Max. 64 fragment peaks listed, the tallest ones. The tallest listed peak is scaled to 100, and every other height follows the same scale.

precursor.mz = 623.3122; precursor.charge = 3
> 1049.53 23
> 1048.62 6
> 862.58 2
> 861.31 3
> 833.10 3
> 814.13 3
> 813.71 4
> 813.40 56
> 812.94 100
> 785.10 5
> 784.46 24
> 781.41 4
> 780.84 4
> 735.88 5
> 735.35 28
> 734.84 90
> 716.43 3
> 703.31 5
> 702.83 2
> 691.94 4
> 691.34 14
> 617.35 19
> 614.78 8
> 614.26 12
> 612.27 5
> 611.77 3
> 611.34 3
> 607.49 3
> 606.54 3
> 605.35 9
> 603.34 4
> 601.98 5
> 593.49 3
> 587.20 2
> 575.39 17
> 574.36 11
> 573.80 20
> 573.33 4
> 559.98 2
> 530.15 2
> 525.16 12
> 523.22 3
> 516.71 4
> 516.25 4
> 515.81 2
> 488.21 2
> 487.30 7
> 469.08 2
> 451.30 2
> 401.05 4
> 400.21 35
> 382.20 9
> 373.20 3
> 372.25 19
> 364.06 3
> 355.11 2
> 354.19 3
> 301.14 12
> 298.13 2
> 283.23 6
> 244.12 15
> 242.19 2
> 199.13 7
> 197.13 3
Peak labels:
716.43: y6
691.34: y12 2+
734.84: y13 2+
784.46: y14 2+
812.94: y15 2+
862.58: y16 2+
575.39: y16 3+
244.12: b3
301.14: b4
400.21: b5
487.30: b6
283.23: b4-H2O
382.20: b5-H2O
703.31: b8-H2O
372.25: a5
574.36: b7 or y10 2+
617.35: precursor-H2O 3+
401.05: b5 M+1
488.21: b6 M+1
Candidates, best first:
- SGVGVSSM[Oxidation]GVM[Oxidation]KPELVMK: moderate
- SGVGVSSM[Oxidation]GVMKPELVM[Oxidation]K: very weak
- SGVGVSSMGVM[Oxidation]KPELVM[Oxidation]K: very weak
These differ only in where the modification sits.
Protein: V-type proton ATPase proteolipid subunit (AB1Y20_009433, A0AB34K3X4)
Organism: Prymnesium parvum
Observed mass: 1866.915 Da

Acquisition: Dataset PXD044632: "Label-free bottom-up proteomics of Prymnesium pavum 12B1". Organism of origin: Prymnesium parvum. Recorded for this sample: strain: 12B1; material: lyophilized cell pellet; extract: tryptic peptides (urea/SDS lysate). Digestion was done with trypsin. Fragmentation: CID; instrument: Orbitrap Fusion. Fragment m/z values are accurate only to about 0.5.